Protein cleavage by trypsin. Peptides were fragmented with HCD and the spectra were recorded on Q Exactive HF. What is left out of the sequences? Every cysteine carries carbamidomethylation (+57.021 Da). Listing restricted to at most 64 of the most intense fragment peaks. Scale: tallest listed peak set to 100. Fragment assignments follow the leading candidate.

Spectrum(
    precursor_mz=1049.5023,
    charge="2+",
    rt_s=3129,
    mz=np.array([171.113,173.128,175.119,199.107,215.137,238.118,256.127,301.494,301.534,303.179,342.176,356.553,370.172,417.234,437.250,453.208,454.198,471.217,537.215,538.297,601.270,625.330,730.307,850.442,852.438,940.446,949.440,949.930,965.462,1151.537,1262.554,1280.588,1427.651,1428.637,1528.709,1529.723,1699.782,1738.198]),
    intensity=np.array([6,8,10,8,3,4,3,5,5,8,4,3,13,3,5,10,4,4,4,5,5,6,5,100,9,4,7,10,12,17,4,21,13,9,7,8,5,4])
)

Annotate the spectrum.
171.113: int(PT-CO), 173.128: a2, 175.119: y1, 199.107: int(PT), 238.118: int(PTG-H2O), 256.127: int(PTG), 370.172: int(PTGN), 437.250: y3, 471.217: int(PTGNT), 538.297: y4, 625.330: y5, 850.442: y7, 949.440: y16^2+, 965.462: y8, 1151.537: y9, 1280.588: y10, 1427.651: y11, 1528.709: y12, 1529.723: y12 M+1, 1699.782: y14

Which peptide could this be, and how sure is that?
SIPTGNTFEWDPQSTYVR, probability 99%

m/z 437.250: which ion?
m/z 437.250 is y3: the last 3 residues (YVR), charge 1+.

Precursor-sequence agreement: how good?
m/z (calc) = 1049.4974; error = +4.6 ppm.